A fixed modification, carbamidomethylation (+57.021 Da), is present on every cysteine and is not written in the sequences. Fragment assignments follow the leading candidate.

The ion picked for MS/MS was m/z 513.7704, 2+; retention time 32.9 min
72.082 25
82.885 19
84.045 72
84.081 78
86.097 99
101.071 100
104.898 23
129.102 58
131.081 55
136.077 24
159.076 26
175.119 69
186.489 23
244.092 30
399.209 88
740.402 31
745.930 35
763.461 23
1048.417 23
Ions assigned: 175.119 is y1 +R, 399.209 is y3 +SH, 740.402 is y6 +DLL, 159.076 is b2 +SA, 131.081 is a2, 244.092 is internal-QD, 84.045 is imm(Q-NH3), 86.097 is imm(L/I), 101.071 is imm(Q)
Match: SAQDLLSHR, 0.95
Modified residues: none; Theoretical neutral mass: 1025.5254 Da; Error: +0.8 ppm; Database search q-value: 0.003; Taxon: Rattus norvegicus; Order taken from the database: S1-A2, D4-L6, S7-H8

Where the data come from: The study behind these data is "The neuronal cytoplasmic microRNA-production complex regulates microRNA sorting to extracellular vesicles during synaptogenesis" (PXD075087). Organism: Rattus norvegicus. Peptides were produced with trypsin as the protease. Measured on Q Exactive Plus.